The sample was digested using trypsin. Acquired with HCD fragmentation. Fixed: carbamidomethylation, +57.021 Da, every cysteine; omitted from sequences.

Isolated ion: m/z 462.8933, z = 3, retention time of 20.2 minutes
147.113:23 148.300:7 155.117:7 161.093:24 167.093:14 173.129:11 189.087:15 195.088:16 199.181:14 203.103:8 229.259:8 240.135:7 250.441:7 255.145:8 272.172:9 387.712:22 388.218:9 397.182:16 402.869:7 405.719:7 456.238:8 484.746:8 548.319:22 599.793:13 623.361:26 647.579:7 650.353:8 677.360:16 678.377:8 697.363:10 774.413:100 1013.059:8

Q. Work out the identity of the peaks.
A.
272.172,y2
548.319,y4
677.360,y5
774.413,y6
387.712,y6^2+
456.238,y7^2+
484.746,y8^2+
599.793,y10^2+
189.087,b2
255.145,y2-17
161.093,a2
167.093,internal GH-28
195.088,internal GH
203.103,internal TT

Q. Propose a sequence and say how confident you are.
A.
  STTEGHPEYLPR (confidence 0.99)

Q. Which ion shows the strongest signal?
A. The signal at m/z 774.413 is annotated y6: the last 6 residues (PEYLPR), charge 1+.

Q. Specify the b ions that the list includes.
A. b2.